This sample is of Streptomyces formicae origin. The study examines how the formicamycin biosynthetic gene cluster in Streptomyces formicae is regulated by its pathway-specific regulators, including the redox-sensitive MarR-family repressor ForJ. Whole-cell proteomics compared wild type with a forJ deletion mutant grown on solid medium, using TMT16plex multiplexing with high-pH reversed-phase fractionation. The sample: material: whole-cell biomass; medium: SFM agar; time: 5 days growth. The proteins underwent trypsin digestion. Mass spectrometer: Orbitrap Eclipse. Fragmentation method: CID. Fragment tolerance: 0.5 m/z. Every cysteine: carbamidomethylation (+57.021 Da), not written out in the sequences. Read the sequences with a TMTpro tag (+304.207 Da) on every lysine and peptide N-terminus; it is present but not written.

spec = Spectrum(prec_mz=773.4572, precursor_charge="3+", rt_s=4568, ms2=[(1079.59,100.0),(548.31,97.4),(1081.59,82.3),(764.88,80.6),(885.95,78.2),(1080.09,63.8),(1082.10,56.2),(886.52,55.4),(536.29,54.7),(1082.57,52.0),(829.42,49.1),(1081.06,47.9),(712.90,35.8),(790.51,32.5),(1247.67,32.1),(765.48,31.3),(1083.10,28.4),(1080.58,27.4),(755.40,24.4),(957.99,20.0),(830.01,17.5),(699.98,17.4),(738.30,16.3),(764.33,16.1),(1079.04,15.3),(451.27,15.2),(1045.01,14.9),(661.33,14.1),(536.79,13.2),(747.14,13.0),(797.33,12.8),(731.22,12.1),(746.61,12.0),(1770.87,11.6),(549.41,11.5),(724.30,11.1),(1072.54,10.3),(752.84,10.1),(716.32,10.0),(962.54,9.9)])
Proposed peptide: VSLVRPDTLAGDELPK (confidence 90%)
Modifications: only the fixed ones
Chemical formula: C91[13C]14H178N22[15N]4O31
Calculated mass: 2317.3502 Da
Mass error: -0.2 ppm
Intensity explained: 39%
Cleavages seen: 7 of 15
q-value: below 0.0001
Ion assignments:
m/z 451.27: y_1
m/z 536.29: b_7(2+)
m/z 548.31: y_2
m/z 549.41: y_2 M+1
m/z 661.33: y_3
m/z 764.88: b_12(2+)
m/z 790.51: y_4
m/z 829.42: b_13(2+)
m/z 885.95: b_14(2+)
m/z 957.99: y_15(2+)
m/z 962.54: y_6
m/z 1247.67: y_9
m/z 1770.87: b_14